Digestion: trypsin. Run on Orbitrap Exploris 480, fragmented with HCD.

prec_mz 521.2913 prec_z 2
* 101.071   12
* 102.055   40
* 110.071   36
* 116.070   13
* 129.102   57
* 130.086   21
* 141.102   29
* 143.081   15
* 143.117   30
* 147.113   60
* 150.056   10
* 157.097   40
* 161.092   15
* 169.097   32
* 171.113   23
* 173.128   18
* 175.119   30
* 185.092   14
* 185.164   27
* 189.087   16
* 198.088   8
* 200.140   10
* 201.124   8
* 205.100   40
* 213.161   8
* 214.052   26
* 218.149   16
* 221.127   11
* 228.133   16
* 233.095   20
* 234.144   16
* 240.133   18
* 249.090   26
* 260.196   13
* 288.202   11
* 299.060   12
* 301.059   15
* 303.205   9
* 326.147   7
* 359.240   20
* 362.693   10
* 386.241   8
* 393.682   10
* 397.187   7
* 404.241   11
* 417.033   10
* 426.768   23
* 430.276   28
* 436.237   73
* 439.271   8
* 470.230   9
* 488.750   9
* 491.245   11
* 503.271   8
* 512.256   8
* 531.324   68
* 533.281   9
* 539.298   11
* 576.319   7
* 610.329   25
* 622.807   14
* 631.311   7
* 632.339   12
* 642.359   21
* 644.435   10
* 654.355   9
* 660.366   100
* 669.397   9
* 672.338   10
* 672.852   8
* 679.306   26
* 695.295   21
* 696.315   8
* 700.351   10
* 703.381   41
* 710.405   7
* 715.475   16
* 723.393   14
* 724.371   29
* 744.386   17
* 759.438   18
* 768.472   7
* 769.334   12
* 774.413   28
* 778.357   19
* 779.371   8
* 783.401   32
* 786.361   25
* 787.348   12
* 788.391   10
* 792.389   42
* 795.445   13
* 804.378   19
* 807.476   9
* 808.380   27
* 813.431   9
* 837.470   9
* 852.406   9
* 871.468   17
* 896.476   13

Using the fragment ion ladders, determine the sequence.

Taking the precursor at m/z 521.2913 with its charge of 2+, we get a neutral mass of 1040.568 Da.

The y series goes from the C-terminus, and its starting value is water plus a proton (19.018):
y1 147.113: +128.095 = K
y2 218.149: +71.036 = A
y4 386.241: +168.092 = maybe A + P; order not shown
y5 533.281: +147.040 = M(+15.99)
y6 632.339: +99.058 = V
y7 703.381: +71.042 = A
y8 774.413: +71.032 = A
y9 871.468: +97.055 = P
What is left from the last y ion to MH+: 170.11 = maybe A + V, or G + L/I; order not shown

From these steps alone: (170.11 Da)PAAVM[Oxidation](168.092 Da)AK.

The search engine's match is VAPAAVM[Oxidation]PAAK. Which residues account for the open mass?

170.11: VA, 170.106 by calculation
168.092: PA, 168.090 by calculation
Its calculated mass is 1040.569 Da, and the precursor gives 1040.568.

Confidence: 0.99
Marked peaks: 129.102 [y1-H2O] | 130.086 [y1-NH3] | 143.117 [a2] | 147.113 [y1] | 171.113 [b2] | 200.140 [y2-H2O] | 201.124 [y2-NH3] | 218.149 [y2] | 386.241 [y4] | 404.241 [y9-CH4SO++] | 436.237 [y9++] | 533.281 [y5] | 632.339 [y6] | 703.381 [y7] | 774.413 [y8] | 871.468 [y9]
Further peaks fit a co-eluting peptide: QKTESETVETAALR/3 at m/z 521.60, with 175.119 [y1] | 288.202 [y2] | 359.240 [y3] | 430.276 [y4] | 531.324 [y5] | 660.366 [y6] | 759.438 [y7]